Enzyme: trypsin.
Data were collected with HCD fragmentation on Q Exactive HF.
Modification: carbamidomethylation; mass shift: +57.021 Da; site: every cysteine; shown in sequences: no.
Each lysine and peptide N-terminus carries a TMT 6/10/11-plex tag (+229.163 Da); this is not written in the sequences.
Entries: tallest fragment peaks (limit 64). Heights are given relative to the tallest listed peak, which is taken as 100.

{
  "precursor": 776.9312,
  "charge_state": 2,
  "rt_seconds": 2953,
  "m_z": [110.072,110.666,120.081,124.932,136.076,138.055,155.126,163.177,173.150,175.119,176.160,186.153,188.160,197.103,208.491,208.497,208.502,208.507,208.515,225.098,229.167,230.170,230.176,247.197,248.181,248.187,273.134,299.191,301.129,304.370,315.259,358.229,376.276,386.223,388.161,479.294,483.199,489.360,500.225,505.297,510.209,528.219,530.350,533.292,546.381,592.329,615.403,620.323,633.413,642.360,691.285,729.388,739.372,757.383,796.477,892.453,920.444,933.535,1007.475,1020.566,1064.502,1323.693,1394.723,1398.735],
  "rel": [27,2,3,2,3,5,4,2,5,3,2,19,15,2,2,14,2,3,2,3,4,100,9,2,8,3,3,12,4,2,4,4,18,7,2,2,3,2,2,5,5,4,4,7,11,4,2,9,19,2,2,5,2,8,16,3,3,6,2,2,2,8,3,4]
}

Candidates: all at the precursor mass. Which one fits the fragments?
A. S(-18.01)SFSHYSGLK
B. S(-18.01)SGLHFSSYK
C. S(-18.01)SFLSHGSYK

The answer is A, S(-18.01)SFSHYSGLK.

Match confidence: 0.85
Runners-up: SS(-18.01)FSHYSGLK (0.05)
Marked peaks for the first candidate: {"imm. H": 110.072, "imm. F": 120.081, "imm. Y": 136.076, "intact tag": 230.170, "b1": 299.191, "a2": 358.229, "y1": 376.276, "b2": 386.223, "int. SHY": 388.161, "y2": 489.360, "a3": 505.297, "b3": 533.292, "y3": 546.381, "a4": 592.329, "y4-H2O": 615.403, "b4": 620.323, "y4": 633.413, "a5": 729.388, "b5-H2O": 739.372, "b5": 757.383, "y5": 796.477, "a6": 892.453, "b6": 920.444, "y6": 933.535, "b7": 1007.475, "y7": 1020.566, "b8": 1064.502}